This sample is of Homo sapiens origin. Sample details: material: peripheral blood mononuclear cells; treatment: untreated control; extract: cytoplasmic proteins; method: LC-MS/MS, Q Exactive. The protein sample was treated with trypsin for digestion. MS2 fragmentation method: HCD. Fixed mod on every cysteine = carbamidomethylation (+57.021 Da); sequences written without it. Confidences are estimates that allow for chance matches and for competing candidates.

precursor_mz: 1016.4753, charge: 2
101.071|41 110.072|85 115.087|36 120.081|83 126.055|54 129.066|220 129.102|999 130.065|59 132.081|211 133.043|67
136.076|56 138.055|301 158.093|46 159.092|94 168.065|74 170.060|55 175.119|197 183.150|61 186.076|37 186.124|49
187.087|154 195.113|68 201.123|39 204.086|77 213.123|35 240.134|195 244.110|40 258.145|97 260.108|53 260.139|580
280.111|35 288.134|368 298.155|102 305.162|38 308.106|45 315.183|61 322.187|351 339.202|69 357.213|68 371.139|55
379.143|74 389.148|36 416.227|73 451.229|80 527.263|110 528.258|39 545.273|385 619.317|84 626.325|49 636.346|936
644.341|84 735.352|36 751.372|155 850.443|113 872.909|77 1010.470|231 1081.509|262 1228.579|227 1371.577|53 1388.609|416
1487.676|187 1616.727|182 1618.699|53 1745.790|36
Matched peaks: immonium F (120.081), immonium C(cam) (133.043), y1-NH3 (158.093), immonium W (159.092), y1 (175.119), int GK (186.124), int KE-H2O (240.134), int KE (258.145), int VC (260.108), a2 (260.139), int CF-CO (280.111), b2 (288.134), y2-NH3 (305.162), int CF (308.106), int WK (315.183), y2 (322.187), int KEV-H2O (339.202), int KEV (357.213), int EVC-H2O (371.139), int CFA (379.143), int EVC (389.148), b3 (416.227), y3 (451.229), b4-H2O (527.263), b4 (545.273), y5-NH3 (619.317), b5-H2O (626.325), y5 (636.346), b5 (644.341), y6 (751.372), y7 (850.443), y14++ (872.909), y8 (1010.470), y9 (1081.509), y10 (1228.579), y11-NH3 (1371.577), y11 (1388.609), y12 (1487.676), y13 (1616.727)
Rank 1: TWKEVCFACVDGKEFR
Conf.: 0.99
Modifications: only the fixed ones
Precursor mass error: +0.9 ppm
Explained intensity: 68%
Backbone bonds with an ion: 13 of 15
Observed mass: 2030.936 Da